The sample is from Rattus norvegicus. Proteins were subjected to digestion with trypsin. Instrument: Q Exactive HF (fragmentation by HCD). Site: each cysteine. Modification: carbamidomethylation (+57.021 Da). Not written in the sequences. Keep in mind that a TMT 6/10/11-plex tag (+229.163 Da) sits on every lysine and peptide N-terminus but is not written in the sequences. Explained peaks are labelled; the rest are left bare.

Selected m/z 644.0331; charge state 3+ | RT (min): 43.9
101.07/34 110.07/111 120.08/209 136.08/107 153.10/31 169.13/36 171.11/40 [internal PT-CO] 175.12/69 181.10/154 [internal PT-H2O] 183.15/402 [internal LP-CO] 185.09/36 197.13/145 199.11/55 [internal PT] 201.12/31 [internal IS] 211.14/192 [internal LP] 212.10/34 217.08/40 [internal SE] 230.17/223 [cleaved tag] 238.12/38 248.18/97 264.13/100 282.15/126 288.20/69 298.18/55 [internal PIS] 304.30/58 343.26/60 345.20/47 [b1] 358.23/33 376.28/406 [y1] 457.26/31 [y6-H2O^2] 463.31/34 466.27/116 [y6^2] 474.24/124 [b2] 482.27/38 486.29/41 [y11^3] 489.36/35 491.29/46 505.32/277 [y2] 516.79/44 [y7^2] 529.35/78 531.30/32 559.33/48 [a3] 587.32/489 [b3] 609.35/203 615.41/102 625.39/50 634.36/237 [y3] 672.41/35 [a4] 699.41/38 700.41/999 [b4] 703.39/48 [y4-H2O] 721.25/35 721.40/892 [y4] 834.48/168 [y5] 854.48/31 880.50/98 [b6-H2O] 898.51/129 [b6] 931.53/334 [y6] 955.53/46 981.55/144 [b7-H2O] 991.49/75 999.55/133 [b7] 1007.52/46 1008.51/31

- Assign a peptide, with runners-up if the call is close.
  {"DEILPTTPISEQ(+0.98)K": 0.99}